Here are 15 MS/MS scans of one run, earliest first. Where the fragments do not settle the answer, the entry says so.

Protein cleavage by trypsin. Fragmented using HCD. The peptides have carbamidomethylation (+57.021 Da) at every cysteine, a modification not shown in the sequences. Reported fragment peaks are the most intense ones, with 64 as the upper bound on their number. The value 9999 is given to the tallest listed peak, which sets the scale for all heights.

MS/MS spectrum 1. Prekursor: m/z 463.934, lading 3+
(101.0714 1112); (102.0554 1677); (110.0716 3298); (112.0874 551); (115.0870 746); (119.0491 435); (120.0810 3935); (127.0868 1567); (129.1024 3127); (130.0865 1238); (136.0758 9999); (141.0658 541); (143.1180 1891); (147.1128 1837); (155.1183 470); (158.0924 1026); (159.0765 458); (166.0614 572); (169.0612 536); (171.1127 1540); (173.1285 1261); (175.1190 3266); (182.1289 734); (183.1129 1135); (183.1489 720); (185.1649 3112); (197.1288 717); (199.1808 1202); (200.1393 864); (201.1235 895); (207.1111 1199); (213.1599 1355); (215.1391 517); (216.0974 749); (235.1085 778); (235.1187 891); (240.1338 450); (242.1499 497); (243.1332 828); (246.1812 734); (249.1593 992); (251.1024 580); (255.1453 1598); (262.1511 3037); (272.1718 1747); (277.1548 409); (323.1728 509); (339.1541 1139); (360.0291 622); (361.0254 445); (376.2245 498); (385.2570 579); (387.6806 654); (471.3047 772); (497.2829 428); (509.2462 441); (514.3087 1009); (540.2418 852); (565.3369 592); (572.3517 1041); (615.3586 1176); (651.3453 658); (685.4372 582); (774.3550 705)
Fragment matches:
175.1190	y1
272.1718	y2
514.3087	y4
615.3586	y5
213.1599	b2
376.2245	b3
158.0924	y1-NH3
255.1453	y2-NH3
497.2829	y4-NH3
185.1649	a2
101.0714	immonium Q
112.0874	immonium R-NH3
136.0758	immonium Y
Top hit: VIYASQITAK(carb)PR (45%); VIYASQLTAK(carb)PR (45%)
I/L variants: identical fragment masses.

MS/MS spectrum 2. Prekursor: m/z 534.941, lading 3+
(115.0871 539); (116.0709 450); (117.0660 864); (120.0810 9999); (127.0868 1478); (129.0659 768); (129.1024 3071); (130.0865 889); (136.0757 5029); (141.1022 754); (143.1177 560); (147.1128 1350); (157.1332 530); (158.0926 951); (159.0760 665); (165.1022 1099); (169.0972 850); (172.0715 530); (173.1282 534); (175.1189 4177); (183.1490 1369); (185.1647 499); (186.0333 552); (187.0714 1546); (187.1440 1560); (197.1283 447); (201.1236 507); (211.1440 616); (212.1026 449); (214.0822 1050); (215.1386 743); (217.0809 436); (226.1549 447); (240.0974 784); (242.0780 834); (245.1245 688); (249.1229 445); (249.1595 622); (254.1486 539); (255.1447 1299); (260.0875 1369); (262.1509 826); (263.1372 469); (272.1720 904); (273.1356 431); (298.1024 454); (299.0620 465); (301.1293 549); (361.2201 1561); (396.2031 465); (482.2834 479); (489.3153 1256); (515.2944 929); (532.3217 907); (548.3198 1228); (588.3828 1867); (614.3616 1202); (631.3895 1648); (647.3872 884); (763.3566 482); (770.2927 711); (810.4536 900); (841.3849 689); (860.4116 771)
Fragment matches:
175.1189	y1
262.1509	y2
361.2201	y3
532.3217	y4
631.3895	y5
158.0926	y1-NH3
245.1245	y2-NH3
515.2944	y4-NH3
614.3616	y5-NH3
240.0974	b2-NH3
770.2927	b7-H2O
Top hit: QQGEETDAIVK(carb)VSR (40%)

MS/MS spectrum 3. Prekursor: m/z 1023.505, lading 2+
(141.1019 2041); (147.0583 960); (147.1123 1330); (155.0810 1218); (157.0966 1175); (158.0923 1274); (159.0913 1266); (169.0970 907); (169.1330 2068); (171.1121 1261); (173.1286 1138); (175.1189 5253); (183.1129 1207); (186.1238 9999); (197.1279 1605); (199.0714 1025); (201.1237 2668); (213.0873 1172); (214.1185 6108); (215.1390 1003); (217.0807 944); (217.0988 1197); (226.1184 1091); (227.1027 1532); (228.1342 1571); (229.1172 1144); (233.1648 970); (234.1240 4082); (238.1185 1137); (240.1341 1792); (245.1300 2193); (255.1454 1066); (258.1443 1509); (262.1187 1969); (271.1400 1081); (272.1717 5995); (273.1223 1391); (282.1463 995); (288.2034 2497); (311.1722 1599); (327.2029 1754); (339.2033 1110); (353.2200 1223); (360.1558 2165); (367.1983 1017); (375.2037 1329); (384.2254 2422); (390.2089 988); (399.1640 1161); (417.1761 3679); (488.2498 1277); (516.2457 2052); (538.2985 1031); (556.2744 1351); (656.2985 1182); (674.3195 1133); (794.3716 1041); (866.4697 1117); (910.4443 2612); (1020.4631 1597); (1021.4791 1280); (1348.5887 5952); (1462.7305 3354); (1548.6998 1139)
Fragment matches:
175.1189	y1
390.2089	y4
910.4443	y8
1462.7305	y13
282.1463	b3
158.0923	y1-NH3
1021.4791	y9-H2O
Top hit: PPSSGSAPVNLEPFFESAGR (40%)

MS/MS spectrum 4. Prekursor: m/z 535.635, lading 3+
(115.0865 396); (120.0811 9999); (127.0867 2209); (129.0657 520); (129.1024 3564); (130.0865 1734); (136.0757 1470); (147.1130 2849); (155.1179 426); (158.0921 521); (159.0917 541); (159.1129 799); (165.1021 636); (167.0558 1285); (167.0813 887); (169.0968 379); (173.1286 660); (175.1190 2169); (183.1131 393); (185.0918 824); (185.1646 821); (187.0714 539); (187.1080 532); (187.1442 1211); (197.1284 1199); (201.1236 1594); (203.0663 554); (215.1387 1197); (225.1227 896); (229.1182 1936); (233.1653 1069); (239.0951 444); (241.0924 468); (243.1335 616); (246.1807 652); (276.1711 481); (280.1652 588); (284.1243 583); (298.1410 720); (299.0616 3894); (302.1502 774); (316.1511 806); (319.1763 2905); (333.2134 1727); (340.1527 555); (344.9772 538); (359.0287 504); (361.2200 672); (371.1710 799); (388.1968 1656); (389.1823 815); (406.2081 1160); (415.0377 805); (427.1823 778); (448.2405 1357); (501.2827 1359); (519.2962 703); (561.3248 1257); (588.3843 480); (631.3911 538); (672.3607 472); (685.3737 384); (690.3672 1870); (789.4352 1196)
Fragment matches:
147.1130	y1
246.1807	y2
333.2134	y3
448.2405	y4
561.3248	y5
690.3672	y6
789.4352	y7
319.1763	b2
406.2081	b3
519.2962	b4
129.1024	y1-H2O
130.0865	y1-NH3
672.3607	y6-H2O
302.1502	b2-NH3
388.1968	b3-H2O
389.1823	b3-NH3
501.2827	b4-H2O
685.3737	b6-H2O
159.1129	SV-CO internal
167.0813	PS-H2O internal
169.0968	SV-H2O internal
173.1286	SI-CO internal
183.1131	SI-H2O internal
185.0918	PS internal
187.1080	SV internal
201.1236	SI internal
203.0663	DS internal
215.1387	EL-CO internal
225.1227	EL-H2O internal
229.1182	VE internal
243.1335	EL internal
298.1410	LDS-H2O internal
316.1511	LDS internal
120.0811	immonium F
Top hit: FK(carb)SIPSIVELDSVK (65%); (carb)-FKSIPSIVELDSVK (20%)
The peaks do not settle the modification site.

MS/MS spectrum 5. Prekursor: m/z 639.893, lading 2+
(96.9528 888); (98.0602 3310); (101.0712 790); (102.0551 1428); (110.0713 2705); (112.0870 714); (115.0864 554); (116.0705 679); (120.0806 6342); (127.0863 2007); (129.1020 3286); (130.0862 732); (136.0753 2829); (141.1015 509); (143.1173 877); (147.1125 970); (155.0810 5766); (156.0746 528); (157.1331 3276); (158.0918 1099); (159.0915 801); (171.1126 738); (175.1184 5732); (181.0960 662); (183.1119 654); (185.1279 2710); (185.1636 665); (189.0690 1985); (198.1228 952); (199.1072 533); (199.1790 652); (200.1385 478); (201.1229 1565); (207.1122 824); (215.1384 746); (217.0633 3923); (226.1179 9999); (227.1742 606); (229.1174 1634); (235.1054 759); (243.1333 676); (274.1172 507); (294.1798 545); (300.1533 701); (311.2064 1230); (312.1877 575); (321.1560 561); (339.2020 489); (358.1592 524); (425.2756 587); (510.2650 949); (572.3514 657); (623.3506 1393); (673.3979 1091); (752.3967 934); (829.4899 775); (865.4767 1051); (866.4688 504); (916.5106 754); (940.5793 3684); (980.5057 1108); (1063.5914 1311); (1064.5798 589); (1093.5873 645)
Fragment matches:
175.1184	y1
940.5793	y8
155.0810	b2
226.1179	b3
339.2020	b4
158.0918	y1-NH3
127.0863	a2
198.1228	a3
311.2064	a4
425.2756	LPTI internal
112.0870	immonium R-NH3
Top hit: PGALPTILLLDR (45%)

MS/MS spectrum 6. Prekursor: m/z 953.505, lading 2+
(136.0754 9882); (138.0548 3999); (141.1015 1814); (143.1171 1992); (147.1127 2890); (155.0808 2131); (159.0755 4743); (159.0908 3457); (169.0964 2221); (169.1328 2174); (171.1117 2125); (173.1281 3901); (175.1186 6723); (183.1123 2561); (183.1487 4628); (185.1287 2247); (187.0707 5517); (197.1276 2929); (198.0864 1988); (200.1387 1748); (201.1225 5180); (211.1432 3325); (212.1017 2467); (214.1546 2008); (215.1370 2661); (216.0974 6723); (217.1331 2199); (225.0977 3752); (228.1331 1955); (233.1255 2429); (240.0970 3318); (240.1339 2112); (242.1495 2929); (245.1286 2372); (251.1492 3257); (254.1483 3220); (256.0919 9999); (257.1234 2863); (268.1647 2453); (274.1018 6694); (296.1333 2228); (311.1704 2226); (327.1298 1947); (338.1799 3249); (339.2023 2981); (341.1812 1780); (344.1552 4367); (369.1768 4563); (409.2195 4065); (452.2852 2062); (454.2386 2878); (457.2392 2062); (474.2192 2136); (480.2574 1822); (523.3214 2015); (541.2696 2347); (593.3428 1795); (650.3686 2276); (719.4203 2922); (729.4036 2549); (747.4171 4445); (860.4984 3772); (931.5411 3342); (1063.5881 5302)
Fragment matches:
454.2386	y4
541.2696	y5
1063.5881	y11
187.0707	b2
274.1018	b3
474.2192	b5
256.0919	b3-H2O
369.1768	b4-H2O
159.0755	a2
242.1495	IGA internal
268.1647	PIG internal
296.1333	ASH internal
338.1799	SHL internal
339.2023	QIP internal
344.1552	SQQ internal
409.2195	LASH internal
452.2852	QIPI internal
457.2392	LSQQ internal
523.3214	PIGALA internal
Top hit: DASLSQQIPIGALASHLAN (85%)
Molecular formula: C82H136N24O28

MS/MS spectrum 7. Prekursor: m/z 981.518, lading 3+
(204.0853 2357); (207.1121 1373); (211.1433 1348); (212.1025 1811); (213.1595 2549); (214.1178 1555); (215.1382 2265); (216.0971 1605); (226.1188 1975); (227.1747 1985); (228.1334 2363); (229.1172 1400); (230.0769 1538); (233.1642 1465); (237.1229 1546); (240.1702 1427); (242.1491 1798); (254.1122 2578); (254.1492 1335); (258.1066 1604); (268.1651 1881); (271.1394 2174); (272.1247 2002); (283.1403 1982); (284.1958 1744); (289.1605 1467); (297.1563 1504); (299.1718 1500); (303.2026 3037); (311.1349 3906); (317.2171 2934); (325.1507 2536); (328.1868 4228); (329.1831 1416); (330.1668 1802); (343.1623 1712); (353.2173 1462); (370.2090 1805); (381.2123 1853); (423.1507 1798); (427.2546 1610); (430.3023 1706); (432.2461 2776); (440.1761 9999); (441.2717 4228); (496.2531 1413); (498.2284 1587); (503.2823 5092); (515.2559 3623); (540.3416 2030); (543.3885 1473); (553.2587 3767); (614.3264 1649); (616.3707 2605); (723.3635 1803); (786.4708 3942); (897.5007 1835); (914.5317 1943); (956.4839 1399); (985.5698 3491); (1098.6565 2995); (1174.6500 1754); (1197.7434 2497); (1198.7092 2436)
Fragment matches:
303.2026	y3
432.2461	y4
503.2823	y5
616.3707	y6
786.4708	y8
914.5317	y9
985.5698	y10
1098.6565	y11
271.1394	b3
614.3264	b6
956.4839	b9
897.5007	y9-NH3
254.1122	b3-NH3
325.1507	b4-NH3
496.2531	b5-NH3
214.1178	AAA internal
230.0769	GDG internal
242.1491	LAG internal
258.1066	AEG internal
284.1958	VLA internal
299.1718	QGL internal
343.1623	NDL internal
370.2090	LAQG internal
427.2546	LIAE internal
Top hit: QAAAK(carb)TNDLAGDGTTTSVVLAQGLIAEGVK (40%)

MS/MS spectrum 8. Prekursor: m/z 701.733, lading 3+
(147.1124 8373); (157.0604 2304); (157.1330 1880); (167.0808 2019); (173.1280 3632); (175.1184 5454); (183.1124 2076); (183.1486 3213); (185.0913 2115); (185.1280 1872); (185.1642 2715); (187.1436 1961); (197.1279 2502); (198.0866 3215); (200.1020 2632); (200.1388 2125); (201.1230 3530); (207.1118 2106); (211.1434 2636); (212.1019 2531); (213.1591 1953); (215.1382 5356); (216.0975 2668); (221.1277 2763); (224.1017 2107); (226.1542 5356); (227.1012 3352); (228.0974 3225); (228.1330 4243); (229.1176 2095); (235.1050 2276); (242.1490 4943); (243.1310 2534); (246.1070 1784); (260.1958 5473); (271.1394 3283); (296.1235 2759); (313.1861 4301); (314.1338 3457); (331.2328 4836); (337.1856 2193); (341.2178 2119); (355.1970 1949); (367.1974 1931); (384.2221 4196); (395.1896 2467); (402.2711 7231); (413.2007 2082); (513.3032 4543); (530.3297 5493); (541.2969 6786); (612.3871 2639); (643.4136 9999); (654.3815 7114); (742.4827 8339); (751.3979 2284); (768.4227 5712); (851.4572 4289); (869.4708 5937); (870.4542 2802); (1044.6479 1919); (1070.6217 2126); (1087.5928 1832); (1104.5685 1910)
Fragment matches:
147.1124	y1
260.1958	y2
331.2328	y3
402.2711	y4
242.1490	b3
313.1861	b4
384.2221	b5
851.4572	b16++
200.1020	GAA internal
271.1394	GAAA internal
Top hit: IGAAAAAFYHQFILRAAAIK (80%)

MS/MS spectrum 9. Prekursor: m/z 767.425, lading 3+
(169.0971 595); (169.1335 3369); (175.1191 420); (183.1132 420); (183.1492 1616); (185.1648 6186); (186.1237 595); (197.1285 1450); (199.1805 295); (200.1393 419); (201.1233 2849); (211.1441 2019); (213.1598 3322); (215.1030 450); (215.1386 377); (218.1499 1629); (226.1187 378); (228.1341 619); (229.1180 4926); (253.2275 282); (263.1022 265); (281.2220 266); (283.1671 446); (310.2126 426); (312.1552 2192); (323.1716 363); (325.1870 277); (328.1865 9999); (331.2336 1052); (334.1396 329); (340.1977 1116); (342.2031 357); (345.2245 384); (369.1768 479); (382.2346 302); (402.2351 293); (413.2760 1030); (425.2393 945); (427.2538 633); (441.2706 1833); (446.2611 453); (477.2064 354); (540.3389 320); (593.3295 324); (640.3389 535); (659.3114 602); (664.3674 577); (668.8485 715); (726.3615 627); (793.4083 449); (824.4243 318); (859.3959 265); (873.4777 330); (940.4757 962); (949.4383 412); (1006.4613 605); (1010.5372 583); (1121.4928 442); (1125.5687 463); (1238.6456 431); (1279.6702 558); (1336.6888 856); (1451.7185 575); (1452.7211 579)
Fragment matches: nothing assigned
Top hit: unknown

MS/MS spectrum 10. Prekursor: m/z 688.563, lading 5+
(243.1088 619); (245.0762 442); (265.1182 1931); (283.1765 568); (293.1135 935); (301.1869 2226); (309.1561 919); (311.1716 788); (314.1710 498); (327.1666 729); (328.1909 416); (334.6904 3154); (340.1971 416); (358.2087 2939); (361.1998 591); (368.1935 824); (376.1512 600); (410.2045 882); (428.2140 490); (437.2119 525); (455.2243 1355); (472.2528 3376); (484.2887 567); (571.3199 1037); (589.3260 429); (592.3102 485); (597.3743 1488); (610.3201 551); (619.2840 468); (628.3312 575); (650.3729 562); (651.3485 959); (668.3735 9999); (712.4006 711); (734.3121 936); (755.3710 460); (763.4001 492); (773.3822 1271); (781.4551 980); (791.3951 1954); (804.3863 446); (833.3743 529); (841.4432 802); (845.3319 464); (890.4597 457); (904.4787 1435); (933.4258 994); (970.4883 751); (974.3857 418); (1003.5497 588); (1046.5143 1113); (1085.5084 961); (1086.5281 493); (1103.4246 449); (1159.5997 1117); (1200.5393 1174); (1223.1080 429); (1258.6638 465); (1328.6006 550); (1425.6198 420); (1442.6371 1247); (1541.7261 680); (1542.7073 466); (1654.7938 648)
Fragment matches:
301.1869	y3
358.2087	y4
472.2528	y5
571.3199	y6
668.3735	y7
334.6904	y7++
781.4551	y8
628.3312	b7
791.3951	b8
904.4787	b9
1003.5497	b10
283.1765	y3-H2O
340.1971	y4-H2O
455.2243	y5-NH3
651.3485	y7-NH3
1258.6638	y23-H2O++
610.3201	b7-H2O
773.3822	b8-H2O
763.4001	a8
243.1088	NQ internal
245.0762	DE internal
311.1716	PVN internal
327.1666	PAGT internal
368.1935	PVNG internal
428.2140	PAGTT internal
484.2887	RLVD internal
Top hit: LPAGTTSYLVNQDDEEDLRLVDLVIPVNGPGK isolated at M+1 (90%)
Molecular formula: C151H245N39O52

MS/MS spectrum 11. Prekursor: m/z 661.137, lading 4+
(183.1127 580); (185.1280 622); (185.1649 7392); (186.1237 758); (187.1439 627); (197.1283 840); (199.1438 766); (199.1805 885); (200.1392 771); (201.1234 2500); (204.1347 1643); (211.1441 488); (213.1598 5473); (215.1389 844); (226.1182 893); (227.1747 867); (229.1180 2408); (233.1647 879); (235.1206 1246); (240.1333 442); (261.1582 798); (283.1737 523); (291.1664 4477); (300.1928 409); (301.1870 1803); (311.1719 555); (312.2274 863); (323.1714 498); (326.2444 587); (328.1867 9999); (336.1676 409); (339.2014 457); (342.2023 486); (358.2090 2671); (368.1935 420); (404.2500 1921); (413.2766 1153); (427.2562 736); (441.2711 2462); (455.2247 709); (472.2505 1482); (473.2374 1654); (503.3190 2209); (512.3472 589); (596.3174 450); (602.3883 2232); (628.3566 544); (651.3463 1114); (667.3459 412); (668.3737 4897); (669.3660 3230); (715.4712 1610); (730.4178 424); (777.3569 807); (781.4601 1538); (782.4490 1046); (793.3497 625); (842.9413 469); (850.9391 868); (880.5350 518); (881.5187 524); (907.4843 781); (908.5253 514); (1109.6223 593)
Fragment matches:
204.1347	y2
291.1664	y3
404.2500	y4
503.3190	y5
602.3883	y6
715.4712	y7
782.4490	y21+++
200.1392	b2
850.9391	b15++
907.4843	b16++
186.1237	y2-H2O
183.1127	b2-NH3
300.1928	VLS internal
312.2274	LVV internal
326.2444	ILV internal
336.1676	PHT internal
342.2023	DLI internal
596.3174	PHTIF internal
Top hit: AKPHTIFLP(ox)QHIDADLILVVLSGK (15%); AKPHTIFLPQH(ox)IDADLILVVLSGK (15%)
The peaks do not settle the modification site.

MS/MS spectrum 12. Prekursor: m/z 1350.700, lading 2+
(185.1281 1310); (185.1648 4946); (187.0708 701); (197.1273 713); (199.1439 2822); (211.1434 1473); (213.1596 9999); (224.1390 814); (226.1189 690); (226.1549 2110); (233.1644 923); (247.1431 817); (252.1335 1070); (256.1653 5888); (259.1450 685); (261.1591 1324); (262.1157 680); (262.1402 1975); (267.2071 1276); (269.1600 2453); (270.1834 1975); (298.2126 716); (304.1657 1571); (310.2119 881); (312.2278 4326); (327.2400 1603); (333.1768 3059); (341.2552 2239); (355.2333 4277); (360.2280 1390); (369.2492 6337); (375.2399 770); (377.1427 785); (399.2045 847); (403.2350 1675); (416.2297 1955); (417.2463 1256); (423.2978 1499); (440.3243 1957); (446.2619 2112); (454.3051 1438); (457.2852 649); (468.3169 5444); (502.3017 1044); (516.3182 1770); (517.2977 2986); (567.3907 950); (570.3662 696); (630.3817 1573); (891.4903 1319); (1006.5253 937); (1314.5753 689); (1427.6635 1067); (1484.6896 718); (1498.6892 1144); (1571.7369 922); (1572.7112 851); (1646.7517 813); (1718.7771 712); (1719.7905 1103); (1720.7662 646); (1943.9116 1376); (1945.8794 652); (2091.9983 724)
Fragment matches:
262.1402	y2
333.1768	y3
446.2619	y4
517.2977	y5
630.3817	y6
891.4903	y8
1006.5253	y9
1427.6635	y12
1484.6896	y13
1571.7369	y14
1718.7771	y15
213.1596	b2
312.2278	b3
468.3169	b5
567.3907	b6
185.1648	a2
440.3243	a5
256.1653	VVG internal
298.2126	VVV internal
304.1657	GVF internal
355.2333	VVVG internal
369.2492	LALA internal
377.1427	DNF internal
403.2350	VGVF internal
416.2297	FPK(carb) internal
1719.7905	y15 iso1
Top hit: IVVVGVFPK(carb)FSGEEYDNFLALADK (90%)
Molecular formula: C127H190N28O37

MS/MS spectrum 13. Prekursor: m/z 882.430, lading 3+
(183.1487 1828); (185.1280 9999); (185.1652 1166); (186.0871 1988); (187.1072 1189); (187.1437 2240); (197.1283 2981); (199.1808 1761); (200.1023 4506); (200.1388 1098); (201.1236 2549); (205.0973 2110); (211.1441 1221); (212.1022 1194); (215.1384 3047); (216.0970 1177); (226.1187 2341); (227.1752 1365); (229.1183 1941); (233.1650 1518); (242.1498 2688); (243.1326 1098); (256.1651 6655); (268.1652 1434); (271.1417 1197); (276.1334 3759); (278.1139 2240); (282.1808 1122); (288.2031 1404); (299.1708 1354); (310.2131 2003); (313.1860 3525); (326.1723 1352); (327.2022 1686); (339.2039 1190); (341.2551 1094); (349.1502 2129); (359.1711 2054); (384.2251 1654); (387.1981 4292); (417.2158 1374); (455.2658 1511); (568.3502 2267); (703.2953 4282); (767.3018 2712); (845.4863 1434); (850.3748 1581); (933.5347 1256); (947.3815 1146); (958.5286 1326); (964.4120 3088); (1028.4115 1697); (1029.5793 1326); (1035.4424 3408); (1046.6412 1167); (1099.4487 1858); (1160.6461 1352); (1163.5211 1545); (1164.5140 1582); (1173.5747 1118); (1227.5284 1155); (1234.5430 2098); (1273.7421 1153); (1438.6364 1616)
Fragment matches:
767.3018	y6
1028.4115	y8
1099.4487	y9
1227.5284	y10
185.1280	b2
256.1651	b3
568.3502	b6
958.5286	b9
1029.5793	b10
387.1981	y3-CH4SO
850.3748	y7-CH4SO
964.4120	y8-CH4SO
1234.5430	y11-CH4SO
1438.6364	y13-CH4SO
242.1498	ALG internal
271.1417	AQA internal
276.1334	GFA internal
299.1708	NAL internal
313.1860	AIQ internal
349.1502	YNA internal
384.2251	AAIQ internal
Top hit: LAAIQALYNALGFAQANFSNDM(ox)ER isolated at M+1 (60%); LAAIQALYNALGFAQ(deam)ANFSNDM(ox)ER (25%)
Either deamidation, or the instrument picked a heavier isotope.

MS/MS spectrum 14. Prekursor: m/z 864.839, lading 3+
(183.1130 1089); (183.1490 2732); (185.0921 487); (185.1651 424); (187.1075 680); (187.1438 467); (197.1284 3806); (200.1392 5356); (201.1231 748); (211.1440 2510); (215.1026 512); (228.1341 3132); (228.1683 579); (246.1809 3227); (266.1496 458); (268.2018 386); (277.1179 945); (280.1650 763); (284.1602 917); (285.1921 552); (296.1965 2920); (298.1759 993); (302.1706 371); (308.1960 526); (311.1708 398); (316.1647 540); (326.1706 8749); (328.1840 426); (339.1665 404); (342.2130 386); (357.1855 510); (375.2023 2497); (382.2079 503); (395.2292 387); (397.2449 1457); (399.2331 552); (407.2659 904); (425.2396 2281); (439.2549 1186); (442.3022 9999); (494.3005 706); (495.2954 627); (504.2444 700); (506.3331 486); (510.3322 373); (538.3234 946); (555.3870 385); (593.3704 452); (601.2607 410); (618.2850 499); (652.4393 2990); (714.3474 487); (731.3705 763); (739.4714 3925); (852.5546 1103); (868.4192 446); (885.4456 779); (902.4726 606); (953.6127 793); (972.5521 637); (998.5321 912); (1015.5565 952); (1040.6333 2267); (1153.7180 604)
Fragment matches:
246.1809	y2
442.3022	y4
555.3870	y5
652.4393	y6
739.4714	y7
852.5546	y8
1040.6333	y10
1153.7180	y11
228.1341	b2
375.2023	b3
504.2444	b4
618.2850	b6
731.3705	b7
902.4726	b8
1015.5565	b9
228.1683	y2-H2O
601.2607	b6-NH3
714.3474	b7-NH3
885.4456	b8-NH3
998.5321	b9-NH3
200.1392	a2
183.1130	IS-H2O internal
183.1490	LP-CO internal
185.0921	SP internal
187.1075	DV-CO internal
197.1284	PV internal
201.1231	IS internal
211.1440	LP internal
215.1026	DV internal
277.1179	FE internal
280.1650	LSP-H2O internal
284.1602	IST-H2O internal
285.1921	IK(carb) internal
296.1965	PVV internal
298.1759	LSP internal
302.1706	IST internal
308.1960	PLP internal
326.1706	PLD internal
328.1840	LDV internal
342.2130	GIK(carb) internal
395.2292	SPLP internal
399.2331	GGIK(carb) internal
407.2659	PLPV internal
425.2396	PLDV internal
439.2549	LPLD internal
506.3331	PLPVV internal
538.3234	PLDVI internal
Top hit: NLFEGGIK(carb)LPLDVISTLSPLPVVK (45%); NLFEGGIK(carb)LPLDVISTISPLPVVK (45%)
I/L variants: identical fragment masses.

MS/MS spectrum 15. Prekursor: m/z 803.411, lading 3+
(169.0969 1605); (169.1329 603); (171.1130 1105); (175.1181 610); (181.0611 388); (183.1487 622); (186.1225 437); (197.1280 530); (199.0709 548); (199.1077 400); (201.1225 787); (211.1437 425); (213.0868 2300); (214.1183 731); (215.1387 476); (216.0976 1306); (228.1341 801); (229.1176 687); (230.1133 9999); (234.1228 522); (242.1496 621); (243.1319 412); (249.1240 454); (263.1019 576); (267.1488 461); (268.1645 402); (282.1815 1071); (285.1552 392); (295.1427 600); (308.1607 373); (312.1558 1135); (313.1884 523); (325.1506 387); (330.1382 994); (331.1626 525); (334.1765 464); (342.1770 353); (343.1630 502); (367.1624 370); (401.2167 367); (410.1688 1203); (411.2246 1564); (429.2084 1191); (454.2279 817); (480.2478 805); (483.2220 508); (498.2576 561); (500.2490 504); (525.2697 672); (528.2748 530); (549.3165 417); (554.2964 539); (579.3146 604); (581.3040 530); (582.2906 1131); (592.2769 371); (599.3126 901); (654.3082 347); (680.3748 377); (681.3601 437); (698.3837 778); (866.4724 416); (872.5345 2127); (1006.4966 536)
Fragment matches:
230.1133	y2
331.1626	y3
592.2769	y5
171.1130	b2
500.2490	b5
599.3126	b6
698.3837	b7
866.4724	b9
213.0868	y2-NH3
483.2220	b5-NH3
581.3040	b6-H2O
582.2906	b6-NH3
680.3748	b7-H2O
681.3601	b7-NH3
268.1645	VPA internal
282.1815	PAL internal
313.1884	NVV internal
330.1382	SQN internal
334.1765	SVF internal
342.1770	QNV internal
343.1630	DLN internal
410.1688	FFD internal
411.2246	PALE internal
429.2084	VSQN internal
498.2576	PALES internal
Top hit: AVSQNVVPALESVFFDLNFTPN (90%)
Molecular formula: C111H166N26O34